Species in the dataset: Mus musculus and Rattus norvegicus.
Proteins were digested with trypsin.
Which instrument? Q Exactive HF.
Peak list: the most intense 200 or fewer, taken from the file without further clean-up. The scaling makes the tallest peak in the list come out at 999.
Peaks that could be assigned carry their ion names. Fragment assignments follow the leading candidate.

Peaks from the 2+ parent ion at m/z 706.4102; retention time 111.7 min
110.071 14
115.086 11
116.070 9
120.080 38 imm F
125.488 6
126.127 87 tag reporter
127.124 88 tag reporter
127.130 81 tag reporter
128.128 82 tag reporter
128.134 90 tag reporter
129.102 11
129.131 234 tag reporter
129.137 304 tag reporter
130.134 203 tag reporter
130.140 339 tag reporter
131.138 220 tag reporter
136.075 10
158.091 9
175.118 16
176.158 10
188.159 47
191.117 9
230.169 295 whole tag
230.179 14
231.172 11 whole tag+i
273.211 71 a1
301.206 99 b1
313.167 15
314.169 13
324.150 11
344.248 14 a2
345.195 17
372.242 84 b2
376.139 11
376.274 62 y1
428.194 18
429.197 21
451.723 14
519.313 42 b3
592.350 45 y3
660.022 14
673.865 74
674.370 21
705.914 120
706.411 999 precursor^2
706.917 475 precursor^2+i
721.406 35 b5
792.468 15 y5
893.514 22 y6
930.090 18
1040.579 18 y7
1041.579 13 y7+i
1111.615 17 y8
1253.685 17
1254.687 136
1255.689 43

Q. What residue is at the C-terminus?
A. K, that is, lysine.

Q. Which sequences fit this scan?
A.
#1 (tmt)-AAFTTVSEK(tmt): very strong

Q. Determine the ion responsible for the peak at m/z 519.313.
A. m/z 519.313: b3, the first 3 residues (AAF), charge 1+.

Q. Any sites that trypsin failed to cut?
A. Zero.

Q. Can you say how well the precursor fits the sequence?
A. The deviation from the calculated m/z of 706.4135 is -4.7 ppm.

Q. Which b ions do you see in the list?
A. b1, b2, b3 and b5.